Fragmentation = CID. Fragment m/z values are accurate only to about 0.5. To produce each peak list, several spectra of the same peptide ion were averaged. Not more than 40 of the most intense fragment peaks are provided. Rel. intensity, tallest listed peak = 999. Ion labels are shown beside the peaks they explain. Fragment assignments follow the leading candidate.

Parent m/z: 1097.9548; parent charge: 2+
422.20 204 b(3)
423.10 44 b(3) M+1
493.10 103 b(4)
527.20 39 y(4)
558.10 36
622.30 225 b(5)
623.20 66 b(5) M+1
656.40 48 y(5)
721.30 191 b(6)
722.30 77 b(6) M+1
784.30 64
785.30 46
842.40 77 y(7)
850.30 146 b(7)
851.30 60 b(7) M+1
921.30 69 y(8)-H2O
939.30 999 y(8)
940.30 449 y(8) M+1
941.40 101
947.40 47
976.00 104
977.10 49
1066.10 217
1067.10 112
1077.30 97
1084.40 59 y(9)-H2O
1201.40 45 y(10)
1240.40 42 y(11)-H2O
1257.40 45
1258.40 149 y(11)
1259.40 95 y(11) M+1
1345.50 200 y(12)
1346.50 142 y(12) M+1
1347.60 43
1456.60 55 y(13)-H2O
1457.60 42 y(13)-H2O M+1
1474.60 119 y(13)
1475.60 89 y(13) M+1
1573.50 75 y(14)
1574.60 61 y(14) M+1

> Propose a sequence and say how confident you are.
Q(-17.03)YM(+15.99)AEVESGVYPGEEHSFH
Reliability: very high, 99%

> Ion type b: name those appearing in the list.
b3, b4, b5, b6 and b7.

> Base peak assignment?
The signal at m/z 939.30 corresponds to y(8), namely the last 8 residues (PGEEHSFH), charge 1+.

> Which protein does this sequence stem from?
3-methyl-2-oxobutanoate hydroxymethyltransferase (panB, P31057), residues 246 to 264.